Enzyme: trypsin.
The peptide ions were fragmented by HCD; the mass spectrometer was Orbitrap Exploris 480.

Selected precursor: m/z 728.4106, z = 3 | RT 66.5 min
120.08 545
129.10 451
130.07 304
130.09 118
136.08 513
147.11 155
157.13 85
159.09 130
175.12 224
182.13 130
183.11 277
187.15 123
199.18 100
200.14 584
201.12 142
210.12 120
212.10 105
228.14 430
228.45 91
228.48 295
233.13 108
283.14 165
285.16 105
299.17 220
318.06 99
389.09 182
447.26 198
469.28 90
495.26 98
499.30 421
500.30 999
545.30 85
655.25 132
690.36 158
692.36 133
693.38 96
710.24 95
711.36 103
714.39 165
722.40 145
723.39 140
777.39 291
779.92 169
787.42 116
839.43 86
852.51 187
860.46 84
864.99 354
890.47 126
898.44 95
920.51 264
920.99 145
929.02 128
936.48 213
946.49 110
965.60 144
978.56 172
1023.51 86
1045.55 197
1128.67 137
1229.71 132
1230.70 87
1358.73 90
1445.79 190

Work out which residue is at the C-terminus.
Lysine (K).

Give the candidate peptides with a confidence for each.
QVVQGLLSETYLEAHRIVK, probability 99%

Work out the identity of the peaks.
y1-H2O at 129.10; y1-NH3 at 130.09; imm. Y at 136.08; y1 at 147.11; a2 at 200.14; b2-H2O at 210.12; b2 at 228.14; int. VQG at 285.16; int. QGL at 299.17; b5-NH3 at 495.26; y12-H2O^2+ at 714.39; p-H2O^3+ at 722.40; y12^2+ at 723.39; y13^2+ at 779.92; y7 at 852.51; y15^2+ at 864.99; y16-NH3^2+ at 920.51; y16^2+ at 929.02; y8 at 965.60; y17^2+ at 978.56; y9 at 1128.67; y10 at 1229.71; y11 at 1358.73; y12 at 1445.79